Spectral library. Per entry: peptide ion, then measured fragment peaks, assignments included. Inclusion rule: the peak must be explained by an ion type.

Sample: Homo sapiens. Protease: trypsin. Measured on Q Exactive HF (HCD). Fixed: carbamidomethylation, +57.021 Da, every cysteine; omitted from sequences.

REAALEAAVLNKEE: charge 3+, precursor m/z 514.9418
102.055, 37 immonium E
112.087, 12 immonium R-NH3
130.050, 16 y1-H2O
148.061, 15 y1
335.679, 20 b6^2
371.197, 20 b7^2
405.198, 34 y3
428.223, 37 b4
485.271, 21 LNKE internal
519.240, 22 y4
541.308, 50 b5
632.329, 56 y5
670.350, 100 b6
731.393, 28 y6
741.393, 88 b7
784.431, 18 a8
812.422, 79 b8
911.492, 22 b9
Estimated probability: 99%

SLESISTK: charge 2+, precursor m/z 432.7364
102.055, 4 immonium E
129.102, 15 y1-H2O
130.087, 6 y1-NH3
147.113, 13 y1
173.129, 100 a2
201.123, 22 b2
230.150, 9 y2-H2O
248.160, 7 y2
302.174, 5 a3
330.164, 3 b3
335.193, 11 y3
535.309, 12 y5
646.338, 7 y6-H2O
664.350, 33 y6
Estimated probability: 95%

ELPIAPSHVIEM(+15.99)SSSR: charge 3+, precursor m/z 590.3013
110.072, 27 immonium H
175.119, 28 y1
215.139, 83 a2
243.134, 23 b2
509.592, 44 y14^3
531.257, 19 y9^2
574.771, 19 y10^2
623.297, 61 y11^2
626.816, 29 y12-CH4SO^2
658.817, 100 y12^2
712.291, 28 y6
761.378, 27 y7-CH4SO
763.884, 23 y14^2
825.379, 50 y7
Estimated probability: 99%

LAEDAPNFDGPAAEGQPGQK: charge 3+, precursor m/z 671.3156
101.071, 15 immonium Q
120.081, 36 immonium F
129.102, 33 y1-H2O
130.087, 11 y1-NH3
147.113, 24 y1
157.134, 27 a2
185.129, 25 b2
226.119, 20 GPA internal
283.141, 24 APN internal
297.157, 10 GPAA internal
315.167, 15 y3-NH3
316.114, 18 AED internal
359.168, 9 PNF internal
387.153, 12 AEDA internal
429.247, 100 y4
472.243, 18 a5
474.199, 33 PNFD internal
491.751, 20 y10^2
500.235, 23 b5
614.323, 55 y6
711.328, 10 b7
725.349, 10 y7-H2O
743.368, 40 y7
814.403, 33 y8
885.443, 14 y9
982.500, 12 y10
1030.445, 12 b10
1039.515, 9 y11
Estimated probability: 99%